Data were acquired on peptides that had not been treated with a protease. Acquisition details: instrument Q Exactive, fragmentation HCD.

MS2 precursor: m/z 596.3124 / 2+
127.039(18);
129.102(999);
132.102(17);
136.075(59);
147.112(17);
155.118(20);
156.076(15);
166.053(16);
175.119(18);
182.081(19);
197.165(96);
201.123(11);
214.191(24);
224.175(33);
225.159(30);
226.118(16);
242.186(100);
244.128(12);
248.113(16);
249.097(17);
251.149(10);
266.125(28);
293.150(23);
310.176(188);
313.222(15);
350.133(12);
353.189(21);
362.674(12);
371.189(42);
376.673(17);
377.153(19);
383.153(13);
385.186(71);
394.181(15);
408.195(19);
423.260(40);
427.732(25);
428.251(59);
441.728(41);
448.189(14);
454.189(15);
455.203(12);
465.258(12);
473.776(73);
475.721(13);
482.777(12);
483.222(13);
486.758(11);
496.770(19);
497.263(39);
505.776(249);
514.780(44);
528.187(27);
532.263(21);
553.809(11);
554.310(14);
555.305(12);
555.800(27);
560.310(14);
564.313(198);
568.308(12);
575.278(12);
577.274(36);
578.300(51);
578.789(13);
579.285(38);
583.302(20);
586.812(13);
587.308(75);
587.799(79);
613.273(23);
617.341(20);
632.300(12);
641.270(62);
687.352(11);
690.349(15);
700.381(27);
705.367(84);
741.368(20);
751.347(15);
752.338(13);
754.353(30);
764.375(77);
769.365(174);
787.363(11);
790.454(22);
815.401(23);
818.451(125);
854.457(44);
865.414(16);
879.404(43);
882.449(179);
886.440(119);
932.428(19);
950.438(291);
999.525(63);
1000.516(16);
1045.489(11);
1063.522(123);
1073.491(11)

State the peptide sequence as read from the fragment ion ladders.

A precursor at m/z 596.3124 with charge 2+ means a neutral mass of 1190.610 Da.

Stepping through the y ions from the C-terminus, beginning from water plus a proton (19.018):
y1 182.081: +163.063 = Y
y2 310.176: +128.095 = K
y3 423.260: +113.084 = L/I
y5 617.341: +194.081 = perhaps G + H (order unknown)
y6 764.375: +147.034 = M(+15.99)
y7 879.404: +115.029 = D
y8 950.438: +71.034 = A
y9 1063.522: +113.084 = L/I
From the last y ion to the intact peptide (MH+): 128.10 = K

The b ions, taken from the N-terminus, build up from a proton (1.007):
b2 242.186: +241.179 = perhaps K + L/I (order unknown)
b3 313.222: +71.036 = A
b4 428.251: +115.029 = D
b 769.365: +341.114 = an unassigned stretch
b 882.449: +113.084 = L/I
Last b -> MH+ - H2O (whole peptide): 291.16 = perhaps K + Y (order unknown)

These singly charged ions give only part of the sequence: KLADM(ox)[194.081]LKY. Mass does not tell L from I, so L stands for either.

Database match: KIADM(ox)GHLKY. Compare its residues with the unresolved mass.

194.081 Da is GH, whose residues add up to 194.080.
Calculated mass 1190.612 Da; observed 1190.610 Da.

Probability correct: 0.99
Ion assignments: y8 950.44, b9++ 505.78, precursor-CH4SO++ 564.31, y2 310.18, b8 882.45, b7 769.37, b8-CH4SO 818.45, y9 1063.52, y8-CH4SO 886.44, b2 242.19, b7-CH4SO 705.37, precursor-NH3++ 587.80, y6 764.38, precursor-H2O++ 587.31, b7++ 385.19, y9-CH4SO 999.53, b4 428.25, immonium Y 136.08, a8 854.46, y7 879.40, b8++ 441.73, y3 423.26, b9-NH3++ 497.26, b2-H2O 224.18, b2-NH3 225.16, y6-CH4SO 700.38, a2 214.19, y2-NH3 293.15, y7-CH4SO 815.40, y9++ 532.26, y5 617.34, a7 741.37, b9-H2O++ 496.77, y8-H2O 932.43, y1 182.08, b7-NH3++ 376.67, b3 313.22, y8++ 475.72, b7-NH3 752.34, b6-CH4SO 568.31, int HL 251.15